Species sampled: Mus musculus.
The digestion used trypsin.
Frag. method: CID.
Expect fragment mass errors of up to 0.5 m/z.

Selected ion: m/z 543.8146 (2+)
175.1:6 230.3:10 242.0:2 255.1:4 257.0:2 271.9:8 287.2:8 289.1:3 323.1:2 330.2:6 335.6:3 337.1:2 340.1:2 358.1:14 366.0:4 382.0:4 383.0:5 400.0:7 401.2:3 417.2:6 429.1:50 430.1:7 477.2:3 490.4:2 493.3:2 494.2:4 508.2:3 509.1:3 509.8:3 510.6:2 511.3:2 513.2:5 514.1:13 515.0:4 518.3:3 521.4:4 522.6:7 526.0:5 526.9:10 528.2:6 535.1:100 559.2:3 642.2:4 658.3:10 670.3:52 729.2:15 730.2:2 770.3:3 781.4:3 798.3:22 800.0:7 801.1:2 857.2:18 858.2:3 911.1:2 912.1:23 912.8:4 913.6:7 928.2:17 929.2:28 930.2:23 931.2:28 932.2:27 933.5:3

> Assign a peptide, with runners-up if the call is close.
(tmt)-GAALQQNR
Match confidence: 0.98

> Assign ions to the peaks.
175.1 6 y1
230.3 10 none
242.0 2 none
255.1 4 none
257.0 2 none
271.9 8 y2-NH3
287.2 8 b1
289.1 3 y2
323.1 2 none
330.2 6 a2
335.6 3 none
337.1 2 none
340.1 2 b2-H2O
358.1 14 b2
366.0 4 none
382.0 4 none
383.0 5 none
400.0 7 none
401.2 3 none
417.2 6 y3
429.1 50 b3
430.1 7 b3 isotope
477.2 3 none
490.4 2 none
493.3 2 none
494.2 4 none
508.2 3 none
509.1 3 none
509.8 3 none
510.6 2 none
511.3 2 none
513.2 5 none
514.1 13 none
515.0 4 none
518.3 3 none
521.4 4 none
522.6 7 none
526.0 5 none
526.9 10 none
528.2 6 y4-NH3
535.1 100 p-H2O++
559.2 3 none
642.2 4 none
658.3 10 y5
670.3 52 b5
729.2 15 y6
730.2 2 y6 isotope
770.3 3 none
781.4 3 b6-NH3
798.3 22 b6
800.0 7 none
801.1 2 none
857.2 18 none
858.2 3 none
911.1 2 none
912.1 23 none
912.8 4 none
913.6 7 none
928.2 17 none
929.2 28 none
930.2 23 none
931.2 28 none
932.2 27 none
933.5 3 none

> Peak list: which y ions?
y1, y2, y3, y5 and y6.

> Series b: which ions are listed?
b1, b2, b3, b5 and b6.

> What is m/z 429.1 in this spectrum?
Ion: b3. m/z: 429.1. Corresponds to the first 3 residues (GAA), charge 1+.